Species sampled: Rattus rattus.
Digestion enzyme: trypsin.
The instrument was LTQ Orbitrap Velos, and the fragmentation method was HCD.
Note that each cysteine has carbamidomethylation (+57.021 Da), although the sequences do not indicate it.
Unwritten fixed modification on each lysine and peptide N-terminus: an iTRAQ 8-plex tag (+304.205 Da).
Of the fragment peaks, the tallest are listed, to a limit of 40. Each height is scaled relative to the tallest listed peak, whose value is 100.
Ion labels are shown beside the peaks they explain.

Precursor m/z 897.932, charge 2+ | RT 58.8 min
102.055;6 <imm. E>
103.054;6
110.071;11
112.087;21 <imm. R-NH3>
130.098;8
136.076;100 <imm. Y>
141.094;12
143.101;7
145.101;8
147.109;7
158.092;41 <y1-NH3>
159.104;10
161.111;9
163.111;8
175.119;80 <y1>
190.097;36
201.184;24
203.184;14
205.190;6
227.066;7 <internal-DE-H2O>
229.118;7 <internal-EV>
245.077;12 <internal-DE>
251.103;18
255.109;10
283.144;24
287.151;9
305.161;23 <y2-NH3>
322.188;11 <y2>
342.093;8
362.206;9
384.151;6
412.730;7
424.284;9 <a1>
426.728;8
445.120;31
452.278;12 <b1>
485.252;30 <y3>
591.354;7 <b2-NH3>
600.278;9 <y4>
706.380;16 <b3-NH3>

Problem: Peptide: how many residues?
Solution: It has 11 residues.

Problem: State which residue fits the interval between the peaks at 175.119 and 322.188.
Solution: Subtraction gives 147.069, which matches the residue mass of phenylalanine (F) (147.068).

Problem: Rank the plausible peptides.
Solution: {"FRDEVEDDYFR": "very strong, 99%"}